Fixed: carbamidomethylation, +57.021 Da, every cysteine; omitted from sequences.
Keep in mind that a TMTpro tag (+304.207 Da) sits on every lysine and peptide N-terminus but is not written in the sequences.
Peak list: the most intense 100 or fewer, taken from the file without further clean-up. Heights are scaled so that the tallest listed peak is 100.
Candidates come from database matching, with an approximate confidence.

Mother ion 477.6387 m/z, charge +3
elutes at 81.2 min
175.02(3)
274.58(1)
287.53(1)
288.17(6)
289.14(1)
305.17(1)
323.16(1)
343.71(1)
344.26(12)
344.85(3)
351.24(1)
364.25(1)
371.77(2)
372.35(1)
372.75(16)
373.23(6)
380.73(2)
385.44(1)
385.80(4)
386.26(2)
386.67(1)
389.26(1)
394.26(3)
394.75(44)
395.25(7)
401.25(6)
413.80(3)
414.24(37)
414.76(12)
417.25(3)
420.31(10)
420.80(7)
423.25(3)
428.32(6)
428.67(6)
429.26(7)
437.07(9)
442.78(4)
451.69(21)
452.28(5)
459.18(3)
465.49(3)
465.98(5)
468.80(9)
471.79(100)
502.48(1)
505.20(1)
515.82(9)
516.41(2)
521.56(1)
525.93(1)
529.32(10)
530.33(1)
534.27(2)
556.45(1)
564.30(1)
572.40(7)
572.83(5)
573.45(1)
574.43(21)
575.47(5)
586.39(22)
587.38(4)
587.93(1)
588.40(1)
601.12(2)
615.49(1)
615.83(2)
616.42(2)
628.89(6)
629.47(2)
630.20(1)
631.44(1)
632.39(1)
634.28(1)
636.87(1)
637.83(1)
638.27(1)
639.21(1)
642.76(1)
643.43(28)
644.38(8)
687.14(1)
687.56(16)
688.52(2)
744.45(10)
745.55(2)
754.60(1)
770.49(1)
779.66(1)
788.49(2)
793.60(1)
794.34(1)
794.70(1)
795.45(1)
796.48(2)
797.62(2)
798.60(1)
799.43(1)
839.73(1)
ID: GIVLTGGGALLR, probability 0.99
Modifications: only the fixed ones
Explained intensity: 71%
Cleavages seen: 8 of 11
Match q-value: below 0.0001
Organism: Streptomyces formicae
Residues whose order the peaks leave open: G1-V3, G8-A9
Fragment ions: 471.79 p-18^3, 394.75 b5^2, 414.24 b6-18^2, 643.43 y7, 586.39 y6, 574.43 b3, 451.69 b7^2, 687.56 b4, 372.75 y8^2, 344.26 b4^2, 529.32 y5, 420.31 y9-18^2, 744.45 y8, 515.82 b9^2, 644.38 y7+i, 429.26 y9^2, 572.40 b10^2, 401.25 y3, 288.17 y2, 628.89 b11^2, 575.47 b3+i, 587.38 y6+i, 442.78 b7-18^2, 688.52 b4+i, 745.55 y8+i, 530.33 y5+i

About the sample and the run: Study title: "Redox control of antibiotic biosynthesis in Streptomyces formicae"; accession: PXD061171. Biological source: Streptomyces formicae. Sample details: material: whole-cell biomass; medium: SFM agar; time: 5 days growth. The digestion used trypsin. Note that the data were acquired on Orbitrap Eclipse with CID fragmentation. Fragments were measured at unit resolution, so match them within 0.5 m/z.